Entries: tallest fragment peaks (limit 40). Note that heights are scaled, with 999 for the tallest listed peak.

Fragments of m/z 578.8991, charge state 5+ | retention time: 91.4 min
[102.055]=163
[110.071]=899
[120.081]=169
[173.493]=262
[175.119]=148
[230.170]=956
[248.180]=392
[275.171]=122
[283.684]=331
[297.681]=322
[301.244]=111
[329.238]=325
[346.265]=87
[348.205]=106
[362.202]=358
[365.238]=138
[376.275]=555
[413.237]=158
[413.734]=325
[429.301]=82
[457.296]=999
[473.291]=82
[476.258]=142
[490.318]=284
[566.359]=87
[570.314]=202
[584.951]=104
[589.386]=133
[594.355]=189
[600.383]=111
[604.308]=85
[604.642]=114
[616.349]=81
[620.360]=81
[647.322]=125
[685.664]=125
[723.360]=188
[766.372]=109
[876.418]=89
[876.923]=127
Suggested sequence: (+229.16)-VQHELDEAEERADIAESQVNK(+229.16) with a sodium ion in place of a proton (+21.982 Da); the site is not settled
Confidence: 0.90
Measured neutral mass: 2889.459 Da
Ion assignments:
| m/z | ion |
|---|---|
| 102.06 | Imm-E |
| 110.07 | Imm-H |
| 230.17 | whole tag |
| 297.68 | b3++ |
| 301.24 | a1 |
| 329.24 | b1 |
| 362.20 | b4++ |
| 376.28 | y1 |
| 429.30 | a2 |
| 457.30 | b2 |
| 473.29 | y2-NH3 |
| 476.26 | b6++ |
| 490.32 | y2 |
| 566.36 | a3 |
| 570.31 | y8++ |
| 589.39 | y3 |
| 594.36 | b3 |
| 604.31 | y14+++ |
| 604.64 | y14+++ isotope |
| 647.32 | y15+++ |
| 685.66 | y16+++ |
| 723.36 | y17+++ |
| 766.37 | y18+++ |
| 876.42 | b13++ |
| 876.92 | b13++ isotope |

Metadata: The sample was taken from Sus scrofa domesticus. Conditions of this sample: strain: Large White; material: myocardial tissue. Peptides were produced with trypsin as the protease. Fragmentation was carried out by HCD, with Orbitrap Fusion as the instrument.